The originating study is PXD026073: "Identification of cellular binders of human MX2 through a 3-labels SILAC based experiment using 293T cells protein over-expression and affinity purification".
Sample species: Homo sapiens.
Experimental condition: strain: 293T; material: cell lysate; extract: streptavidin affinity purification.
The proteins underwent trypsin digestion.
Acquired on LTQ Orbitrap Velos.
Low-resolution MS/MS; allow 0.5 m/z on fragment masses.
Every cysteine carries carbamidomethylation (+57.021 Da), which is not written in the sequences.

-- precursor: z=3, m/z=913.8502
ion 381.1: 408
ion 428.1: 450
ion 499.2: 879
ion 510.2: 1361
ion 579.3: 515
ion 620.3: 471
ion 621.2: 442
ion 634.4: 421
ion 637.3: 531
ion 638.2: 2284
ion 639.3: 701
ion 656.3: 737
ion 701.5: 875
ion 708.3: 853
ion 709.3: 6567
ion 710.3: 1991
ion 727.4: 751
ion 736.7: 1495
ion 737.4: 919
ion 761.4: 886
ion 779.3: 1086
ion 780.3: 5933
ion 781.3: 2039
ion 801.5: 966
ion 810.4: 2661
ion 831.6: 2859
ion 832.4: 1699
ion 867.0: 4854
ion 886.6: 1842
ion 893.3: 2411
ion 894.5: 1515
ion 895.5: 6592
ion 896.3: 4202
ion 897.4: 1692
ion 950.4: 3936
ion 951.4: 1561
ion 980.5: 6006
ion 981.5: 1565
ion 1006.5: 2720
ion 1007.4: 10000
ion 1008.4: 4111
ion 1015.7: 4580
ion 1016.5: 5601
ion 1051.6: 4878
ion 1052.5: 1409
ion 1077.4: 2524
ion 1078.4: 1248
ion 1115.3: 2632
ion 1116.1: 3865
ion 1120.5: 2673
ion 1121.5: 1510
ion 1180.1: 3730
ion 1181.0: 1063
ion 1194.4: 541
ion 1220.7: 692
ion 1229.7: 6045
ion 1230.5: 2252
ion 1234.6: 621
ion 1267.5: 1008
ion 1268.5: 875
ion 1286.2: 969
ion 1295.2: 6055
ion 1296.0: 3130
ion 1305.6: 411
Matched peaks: 381.1 = y3 +VMK(+4), 510.2 = y4 +E, 638.2 = y5 +Q, 709.3 = y6 +A, 780.3 = y7 +A, 950.4 = y9 +GL, 1007.4 = y10 +G, 1120.5 = y11 +I, 1267.5 = y12 +F, 634.4 = y12²⁺, 579.3 = b5, 1006.5 = b10, 1077.4 = b11 +A, 701.5 = b14²⁺ +PIN, 736.7 = b15²⁺ +A, 810.4 = b16²⁺ +F, 867.0 = b17²⁺ +I, 895.5 = b18²⁺ +G, 980.5 = b20²⁺ +GL, 1016.5 = b21²⁺ +A, 1051.6 = b22²⁺ +A, 1116.1 = b23²⁺ +Q, 1180.1 = b24²⁺ +E, 1229.7 = b25²⁺ +V, 1295.2 = b26²⁺ +M, 620.3 = y5-H2O, 761.4 = b8-NH3, 801.5 = b16-H2O²⁺, 886.6 = b18-H2O²⁺, 1220.7 = b25-H2O²⁺, 1286.2 = b26-H2O²⁺, 893.3 = y8 or b9, 639.3 = y5 13C, 710.3 = y6 13C, 781.3 = y7 13C, 951.4 = y9 13C, 1008.4 = y10 13C, 1078.4 = b11 13C, 1121.5 = y11 13C, 1268.5 = y12 13C
Sequence: K(+4)LAYVAAGDLAPINAFIGGLAAQEVMK(+4) (99%)
Elemental formula: C125H195[2H]8N31O35S | Calculated mass: 2738.5281 Da | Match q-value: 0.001 | Protein: Ubiquitin-like modifier-activating enzyme 1 (UBA1, P22314) | Neutral mass: 2738.529 Da | Order not fixed by the main ion series: K1-V5, A6-L10, P12-N14, G19-L20